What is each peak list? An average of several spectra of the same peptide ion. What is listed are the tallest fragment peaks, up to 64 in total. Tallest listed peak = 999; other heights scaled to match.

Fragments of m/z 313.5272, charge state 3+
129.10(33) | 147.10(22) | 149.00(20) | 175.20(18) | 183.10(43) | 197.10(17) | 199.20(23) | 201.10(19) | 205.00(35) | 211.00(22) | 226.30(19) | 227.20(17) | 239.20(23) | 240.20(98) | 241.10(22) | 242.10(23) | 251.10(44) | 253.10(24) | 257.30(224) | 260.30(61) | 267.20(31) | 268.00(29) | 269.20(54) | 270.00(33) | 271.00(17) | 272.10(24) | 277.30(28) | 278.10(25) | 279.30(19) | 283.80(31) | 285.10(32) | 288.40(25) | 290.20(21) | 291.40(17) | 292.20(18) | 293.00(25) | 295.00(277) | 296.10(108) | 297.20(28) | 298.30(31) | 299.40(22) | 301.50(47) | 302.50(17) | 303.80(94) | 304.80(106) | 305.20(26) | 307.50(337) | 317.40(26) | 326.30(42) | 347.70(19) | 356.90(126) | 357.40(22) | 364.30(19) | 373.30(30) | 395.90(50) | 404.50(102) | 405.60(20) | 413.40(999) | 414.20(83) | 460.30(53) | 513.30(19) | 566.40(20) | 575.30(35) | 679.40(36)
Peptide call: ILHDSLLK
Estimated confidence: 99%
Mods: none | Formula: C43H75N11O12 | Bond coverage: 7 of 7
Explained peaks: {"147.10": "y1", "260.30": "y2", "373.30": "y3", "460.30": "y4", "575.30": "y5", "356.90": "y6^2+", "413.40": "y7^2+", "240.20": "b4^2+", "566.40": "b5", "679.40": "b6", "404.50": "y7-H2O^2+", "199.20": "a2", "307.50": "precursor-H2O^3+"}

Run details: The origin of the sample is Schizosaccharomyces pombe. Fragmentation method: CID. Expect fragment mass errors of up to 0.5 m/z.